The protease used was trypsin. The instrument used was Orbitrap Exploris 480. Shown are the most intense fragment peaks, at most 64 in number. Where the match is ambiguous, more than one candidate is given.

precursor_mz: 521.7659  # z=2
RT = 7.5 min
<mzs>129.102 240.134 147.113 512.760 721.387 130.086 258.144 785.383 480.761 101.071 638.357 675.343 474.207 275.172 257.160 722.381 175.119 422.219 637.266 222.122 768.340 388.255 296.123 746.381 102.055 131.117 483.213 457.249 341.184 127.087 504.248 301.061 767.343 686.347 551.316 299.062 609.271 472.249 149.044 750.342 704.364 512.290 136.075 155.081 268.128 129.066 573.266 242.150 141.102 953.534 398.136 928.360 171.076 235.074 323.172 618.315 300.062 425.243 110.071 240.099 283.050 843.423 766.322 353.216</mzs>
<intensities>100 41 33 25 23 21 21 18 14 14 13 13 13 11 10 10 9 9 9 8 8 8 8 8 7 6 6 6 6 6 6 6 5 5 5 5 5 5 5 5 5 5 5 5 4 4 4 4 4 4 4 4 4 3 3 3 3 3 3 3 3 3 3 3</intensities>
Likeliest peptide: EKM[+15.9949]SYLQK - 99%
Modifications: oxidation on M3
Error: +0.7 ppm
Cleavages seen: 7 of 7
Assigned peaks:
imm. Q	101.071
a1	102.055
y1-H2O	129.102
y1-NH3	130.086
imm. Y	136.075
y1	147.113
b2-H2O	240.134
y2-H2O	257.160
b2	258.144
y2	275.172
b3-CH4SO	341.184
y3	388.255
internal M[+15.9949]SY	398.136
y7-CH4SO²⁺	425.243
y7²⁺	457.249
b4-H2O	474.207
prec-H2O²⁺	512.760
y4	551.316
b5-H2O	637.266
y5	638.357
b6-CH4SO	704.364
y6-CH4SO	721.387
b6-H2O	750.342
y6	785.383